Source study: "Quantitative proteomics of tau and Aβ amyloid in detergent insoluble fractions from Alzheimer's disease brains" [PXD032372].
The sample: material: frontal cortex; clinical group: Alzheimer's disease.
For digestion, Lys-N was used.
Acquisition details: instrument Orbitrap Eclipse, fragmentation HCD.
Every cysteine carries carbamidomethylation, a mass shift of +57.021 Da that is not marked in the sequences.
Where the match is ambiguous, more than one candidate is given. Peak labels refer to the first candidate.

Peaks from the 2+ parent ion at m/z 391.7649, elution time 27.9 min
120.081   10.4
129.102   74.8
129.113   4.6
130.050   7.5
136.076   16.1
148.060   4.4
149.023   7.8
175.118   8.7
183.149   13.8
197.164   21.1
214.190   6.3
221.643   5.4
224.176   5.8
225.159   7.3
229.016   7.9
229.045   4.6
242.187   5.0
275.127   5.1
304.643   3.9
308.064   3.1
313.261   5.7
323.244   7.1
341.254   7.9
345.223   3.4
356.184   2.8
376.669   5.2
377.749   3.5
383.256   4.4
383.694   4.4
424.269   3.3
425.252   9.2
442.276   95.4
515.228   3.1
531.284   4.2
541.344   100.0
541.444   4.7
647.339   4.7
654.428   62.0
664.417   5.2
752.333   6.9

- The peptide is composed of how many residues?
  7 amino acid residues.

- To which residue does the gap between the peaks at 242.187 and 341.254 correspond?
  Between the peaks lies a gap of 99.067, matching valine (V), for which the residue mass is 99.068.

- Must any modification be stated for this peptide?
  None.

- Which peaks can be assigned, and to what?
  - y1 +R, 175.118
- y3 +LG, 345.223
- y4 +P, 442.276
- y4 2+, 221.643
- y5 +V, 541.344
- y6 +I, 654.428
- b2 +KI, 242.187
- b3 +V, 341.254
- y4-H2O, 424.269
- y4-NH3, 425.252
- b2-H2O, 224.176
- b2-NH3, 225.159
- b3-H2O, 323.244
- a2, 214.190
- a3, 313.261
- parent-NH3 2+, 383.256
- imm. R, 129.113

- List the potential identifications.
    KIVPLGR | 0.98

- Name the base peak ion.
  That peak, m/z 541.344, is y5: the last 5 residues (VPLGR), charge 1+.